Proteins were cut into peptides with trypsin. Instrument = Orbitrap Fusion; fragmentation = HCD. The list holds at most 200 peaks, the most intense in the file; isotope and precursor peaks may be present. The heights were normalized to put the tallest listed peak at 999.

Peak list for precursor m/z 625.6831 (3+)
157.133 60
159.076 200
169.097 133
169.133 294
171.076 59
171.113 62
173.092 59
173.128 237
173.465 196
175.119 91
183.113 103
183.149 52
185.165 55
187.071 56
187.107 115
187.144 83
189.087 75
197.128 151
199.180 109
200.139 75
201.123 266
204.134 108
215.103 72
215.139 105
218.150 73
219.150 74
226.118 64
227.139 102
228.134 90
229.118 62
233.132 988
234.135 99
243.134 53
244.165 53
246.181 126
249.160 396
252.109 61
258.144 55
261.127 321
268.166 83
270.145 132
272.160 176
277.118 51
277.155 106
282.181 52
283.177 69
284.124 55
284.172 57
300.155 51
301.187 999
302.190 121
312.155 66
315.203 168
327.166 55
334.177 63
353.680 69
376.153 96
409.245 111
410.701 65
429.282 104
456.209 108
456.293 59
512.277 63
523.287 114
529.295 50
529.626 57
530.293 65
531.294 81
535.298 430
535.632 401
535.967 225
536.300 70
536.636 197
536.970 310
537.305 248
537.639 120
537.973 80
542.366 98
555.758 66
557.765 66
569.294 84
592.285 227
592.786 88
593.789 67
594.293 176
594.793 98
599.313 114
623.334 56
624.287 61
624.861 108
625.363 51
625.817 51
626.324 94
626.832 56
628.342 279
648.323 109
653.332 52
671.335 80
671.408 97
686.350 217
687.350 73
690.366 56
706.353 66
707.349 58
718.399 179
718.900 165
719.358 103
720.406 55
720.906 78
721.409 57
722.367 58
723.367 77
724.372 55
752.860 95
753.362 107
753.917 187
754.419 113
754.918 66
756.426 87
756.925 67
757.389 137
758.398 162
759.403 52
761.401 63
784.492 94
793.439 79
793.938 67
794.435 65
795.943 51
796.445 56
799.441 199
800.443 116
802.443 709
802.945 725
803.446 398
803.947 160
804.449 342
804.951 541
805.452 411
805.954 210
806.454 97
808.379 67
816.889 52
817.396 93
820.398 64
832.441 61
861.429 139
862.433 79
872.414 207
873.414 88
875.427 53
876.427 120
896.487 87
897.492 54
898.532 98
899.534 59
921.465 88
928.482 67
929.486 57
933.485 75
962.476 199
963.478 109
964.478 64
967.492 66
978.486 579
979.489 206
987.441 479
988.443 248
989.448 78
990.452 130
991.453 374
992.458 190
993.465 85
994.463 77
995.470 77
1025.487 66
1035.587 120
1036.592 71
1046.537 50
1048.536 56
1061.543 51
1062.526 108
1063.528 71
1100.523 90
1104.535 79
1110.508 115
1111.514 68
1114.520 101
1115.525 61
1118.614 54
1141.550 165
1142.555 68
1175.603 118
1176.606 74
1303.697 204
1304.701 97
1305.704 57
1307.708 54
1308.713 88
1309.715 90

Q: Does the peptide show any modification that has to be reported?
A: No reportable modification.

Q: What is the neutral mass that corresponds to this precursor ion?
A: Computed: 1874.027 Da. Method: (m/z − 1.00728) × 3.

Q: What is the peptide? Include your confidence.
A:
- SAIPAGTEIHNIELKPGK, probability 0.99

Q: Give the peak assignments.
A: b2 (159.08), y2-NH3 (187.11), y2 (204.13), PAG internal (226.12), a3 (244.17), b3 (272.16), AIP internal (282.18), y3-H2O (283.18), y3 (301.19), y3 iso1 (302.19), PAGT internal (327.17), y4 (429.28), PAGTE internal (456.21), y15^3+ (535.30), y15^3+ iso1 (535.63), y15^3+ iso2 (535.97), y15^3+ iso3 (536.30), y5 (542.37), PAGTEI internal (569.29), y6 (671.41), y13^2+ (718.40), y13^2+ iso1 (718.90), y14^2+ (753.92), y14^2+ iso1 (754.42), y14^2+ iso2 (754.92), y7 (784.49), y15-H2O^2+ (793.44), y15-H2O^2+ iso1 (793.94), y15-H2O^2+ iso2 (794.44), y15^2+ (802.44), y15^2+ iso1 (802.95), y15^2+ iso2 (803.45), y15^2+ iso3 (803.95), y8 (898.53), y8 iso1 (899.53), y9 (1035.59), y9 iso1 (1036.59)